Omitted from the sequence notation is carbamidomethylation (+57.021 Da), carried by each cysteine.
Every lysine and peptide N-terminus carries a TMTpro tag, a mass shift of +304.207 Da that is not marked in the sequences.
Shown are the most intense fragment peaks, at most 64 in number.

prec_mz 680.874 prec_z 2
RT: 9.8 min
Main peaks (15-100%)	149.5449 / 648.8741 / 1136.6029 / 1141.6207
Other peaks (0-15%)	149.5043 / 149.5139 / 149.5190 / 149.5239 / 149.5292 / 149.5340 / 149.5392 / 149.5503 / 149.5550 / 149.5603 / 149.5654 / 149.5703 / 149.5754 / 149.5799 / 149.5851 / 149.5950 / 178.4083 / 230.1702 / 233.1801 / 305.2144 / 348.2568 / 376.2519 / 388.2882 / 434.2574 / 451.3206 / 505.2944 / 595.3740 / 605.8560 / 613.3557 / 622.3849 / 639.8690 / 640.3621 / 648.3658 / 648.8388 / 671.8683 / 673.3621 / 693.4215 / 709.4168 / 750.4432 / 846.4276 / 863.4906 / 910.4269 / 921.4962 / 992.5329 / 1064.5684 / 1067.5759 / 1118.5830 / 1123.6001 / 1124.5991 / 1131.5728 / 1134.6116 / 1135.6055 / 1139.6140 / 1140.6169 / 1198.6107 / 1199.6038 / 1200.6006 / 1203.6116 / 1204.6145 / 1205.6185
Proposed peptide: AEM(+15.99)NGSK
Confidence: fairly high
Other candidates: none
Modified residues: oxidation on M3; Elemental formula: C44[13C]14H99N11[15N]4O19S; Explained intensity: 33%; Source protein: Epithelial cell adhesion molecule (EPCAM, P16422); Measured neutral mass: 1359.733 Da; Residues whose order the peaks leave open: G5-S6
Fragment matches: 305.2144: cleaved tag | 348.2568: a1 | 376.2519: b1 | 451.3206: y1 | 505.2944: b2 | 595.3740: y3 | 648.8741: precursor-CH4SO²⁺ | 671.8683: precursor-H2O²⁺ | 709.4168: y4 | 846.4276: b6-CH4SO | 910.4269: b6 | 921.4962: y6-CH4SO

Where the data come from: Taxonomy: Homo sapiens. Conditions of this sample: strain: HCT116; material: cell lysate; extract: soluble fraction after 48-58 °C heat gradient; multiplexed treatments: water control, O-acetyl-ADP-ribose, ADP-ribose, nicotinamide, NAD, AMP (1 mM each). The digesting enzyme was trypsin. Instrument: Orbitrap Fusion Lumos, HCD.